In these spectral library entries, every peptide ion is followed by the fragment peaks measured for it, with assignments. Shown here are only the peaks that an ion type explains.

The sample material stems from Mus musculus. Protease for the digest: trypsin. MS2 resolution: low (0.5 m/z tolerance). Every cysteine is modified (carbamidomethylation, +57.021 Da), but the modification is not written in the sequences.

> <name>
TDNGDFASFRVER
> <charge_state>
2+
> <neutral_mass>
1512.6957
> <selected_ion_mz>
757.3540
mz | Abund | label
----- | ----- | -----
157.16 | 4660 | y1-H2O
175.12 | 6703 | y1
217.03 | 1365 | b2
287.14 | 940 | y2-NH3
331.11 | 790 | b3
397.31 | 1300 | y6++
506.26 | 9999 | y8++
622.14 | 742 | a6
649.22 | 8993 | y11++
748.32 | 1023 | parent-H2O++
776.34 | 2646 | y6-NH3
793.40 | 776 | y6
847.41 | 1559 | y7-NH3
864.38 | 1117 | y7
994.52 | 1473 | y8-NH3
995.60 | 998 | y8-NH3 isotope
1109.59 | 1285 | y9-NH3
1166.57 | 970 | y10-NH3
Confidence: confident

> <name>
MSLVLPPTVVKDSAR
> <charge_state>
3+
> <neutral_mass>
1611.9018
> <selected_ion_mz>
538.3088
mz | Abund | label
----- | ----- | -----
175.11 | 583 | y1
191.05 | 1319 | a2
201.08 | 3078 | b2-H2O
219.11 | 1484 | b2
314.13 | 2590 | b3-H2O
332.19 | 1240 | b3
333.18 | 1808 | y3
448.16 | 468 | y4
486.77 | 1673 | y9++
535.77 | 9999 | y10++
576.26 | 951 | y5
577.33 | 425 | y5 isotope
591.84 | 323 | y11++
675.38 | 1124 | y6
738.43 | 270 | b7
774.44 | 484 | y7
875.52 | 821 | y8
972.54 | 2484 | y9
1069.63 | 1704 | y10
Confidence: confident

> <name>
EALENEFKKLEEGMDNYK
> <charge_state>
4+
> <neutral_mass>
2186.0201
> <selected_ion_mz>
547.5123
mz | Abund | label
----- | ----- | -----
147.08 | 8010 | y1
183.03 | 5479 | b2-H2O
292.10 | 2543 | y2-H2O
310.08 | 5961 | y2
407.14 | 2120 | y3-NH3
424.10 | 4910 | y3
522.11 | 2511 | y4-NH3
539.17 | 9376 | y4
614.23 | 5506 | y10++
652.19 | 2088 | y5-H2O
727.20 | 9999 | y6
728.24 | 5298 | y6 isotope
856.30 | 4460 | y7
873.37 | 2634 | y14++ or b15-H2O++
1098.47 | 2924 | y9
Confidence: confident

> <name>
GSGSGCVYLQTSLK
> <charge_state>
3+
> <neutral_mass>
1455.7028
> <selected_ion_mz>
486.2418
mz | Abund | label
----- | ----- | -----
129.11 | 2069 | y1-H2O
136.10 | 9999 | imm Y
145.02 | 1053 | b2
147.06 | 2632 | y1
184.12 | 817 | b3-H2O
260.17 | 967 | y2
289.09 | 779 | b4
347.17 | 1700 | y3
430.20 | 715 | y4-H2O
448.15 | 2466 | y4
496.18 | 568 | b10-H2O++
506.14 | 677 | b6
576.29 | 2257 | y5
587.20 | 912 | b7-H2O
628.36 | 575 | y11++
671.45 | 691 | y6-H2O
689.41 | 2269 | y6
690.31 | 1344 | y6 isotope
852.40 | 3227 | y7
Confidence: confident